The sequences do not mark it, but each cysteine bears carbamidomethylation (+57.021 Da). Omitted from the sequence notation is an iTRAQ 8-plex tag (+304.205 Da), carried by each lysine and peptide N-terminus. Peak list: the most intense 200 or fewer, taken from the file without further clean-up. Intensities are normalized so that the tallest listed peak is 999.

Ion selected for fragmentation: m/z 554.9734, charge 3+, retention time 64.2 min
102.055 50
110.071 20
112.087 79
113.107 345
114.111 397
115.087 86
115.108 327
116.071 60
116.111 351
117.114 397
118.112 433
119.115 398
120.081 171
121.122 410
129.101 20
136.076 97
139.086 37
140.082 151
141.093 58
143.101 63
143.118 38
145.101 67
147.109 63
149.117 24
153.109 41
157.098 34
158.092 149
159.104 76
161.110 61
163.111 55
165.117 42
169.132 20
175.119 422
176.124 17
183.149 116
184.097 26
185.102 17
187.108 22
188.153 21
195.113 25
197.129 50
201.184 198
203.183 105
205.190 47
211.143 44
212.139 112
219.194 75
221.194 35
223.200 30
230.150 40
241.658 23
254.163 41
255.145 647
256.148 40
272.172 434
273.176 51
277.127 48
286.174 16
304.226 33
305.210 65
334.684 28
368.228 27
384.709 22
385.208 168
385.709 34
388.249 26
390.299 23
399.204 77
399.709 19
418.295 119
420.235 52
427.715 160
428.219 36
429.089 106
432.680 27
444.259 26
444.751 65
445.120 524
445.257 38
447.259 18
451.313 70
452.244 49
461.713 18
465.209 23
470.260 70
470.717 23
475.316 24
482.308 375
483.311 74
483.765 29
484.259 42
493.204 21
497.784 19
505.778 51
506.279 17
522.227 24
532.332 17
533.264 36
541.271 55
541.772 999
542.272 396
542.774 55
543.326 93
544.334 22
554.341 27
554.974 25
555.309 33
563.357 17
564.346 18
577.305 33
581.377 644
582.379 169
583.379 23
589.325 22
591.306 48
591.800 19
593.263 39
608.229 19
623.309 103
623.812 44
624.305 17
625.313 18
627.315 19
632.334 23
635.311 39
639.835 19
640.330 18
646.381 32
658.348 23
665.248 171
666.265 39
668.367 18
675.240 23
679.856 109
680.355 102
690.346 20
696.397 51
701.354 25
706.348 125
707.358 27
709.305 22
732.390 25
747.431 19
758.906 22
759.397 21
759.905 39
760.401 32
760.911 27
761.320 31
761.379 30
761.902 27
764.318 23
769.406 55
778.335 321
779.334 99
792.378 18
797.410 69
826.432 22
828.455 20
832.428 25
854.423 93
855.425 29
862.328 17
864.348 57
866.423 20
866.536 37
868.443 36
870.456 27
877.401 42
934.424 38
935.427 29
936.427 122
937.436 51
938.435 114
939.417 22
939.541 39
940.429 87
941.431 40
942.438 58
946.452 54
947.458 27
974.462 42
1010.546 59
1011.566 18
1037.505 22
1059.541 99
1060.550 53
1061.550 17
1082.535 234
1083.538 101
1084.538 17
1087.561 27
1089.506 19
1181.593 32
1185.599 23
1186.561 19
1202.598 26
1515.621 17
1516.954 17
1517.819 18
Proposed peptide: IGGNEGIDVPIPR, carrying a sodium ion in place of a proton (+21.982 Da) at an undetermined site (0.90)
Protein match: Far upstream element-binding protein 1 (Fubp1, Q32PX7)
Protein positions: 267-279
Annotation: imm. R-NH3 112.087, tag reporter 113.107, tag reporter 114.111, tag reporter 115.108, tag reporter 116.111, tag reporter 117.114, tag reporter 118.112, tag reporter 119.115, tag reporter 121.122, y1-NH3 158.092, y1 175.119, y1 iso1 176.124, y4 2+ 241.658, y2-H2O 254.163, y2-NH3 255.145, y2-NH3 iso1 256.148, y2 272.172, y2 iso1 273.176, whole tag 305.210, y3-NH3 368.228, GIDV internal 385.208, a1 390.299, b1 418.295, b2 475.316, y4 482.308, y4 iso1 483.311, b3 532.332, precursor 3+ 554.974, precursor 3+ iso1 555.309, y5-NH3 564.346, y5 581.377, y5 iso1 582.379, y5 iso2 583.379, y12 2+ 623.309, y12 2+ iso1 623.812, y12 2+ iso2 624.305, b4 646.381, y6 696.397, a5 769.406, b5 797.410, a6 826.432, b6 854.423, b6 iso1 855.425, b8 1082.535, b8 iso1 1083.538, b8 iso2 1084.538, b9 1181.593

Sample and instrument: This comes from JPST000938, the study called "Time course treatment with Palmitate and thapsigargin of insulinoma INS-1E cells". The material is from Rattus rattus. Recorded for this sample: material: INS-1E insulinoma cells; strain: INS-1E. Protein digestion was performed with trypsin. The spectra come from LTQ Orbitrap Velos, and fragmentation was by HCD.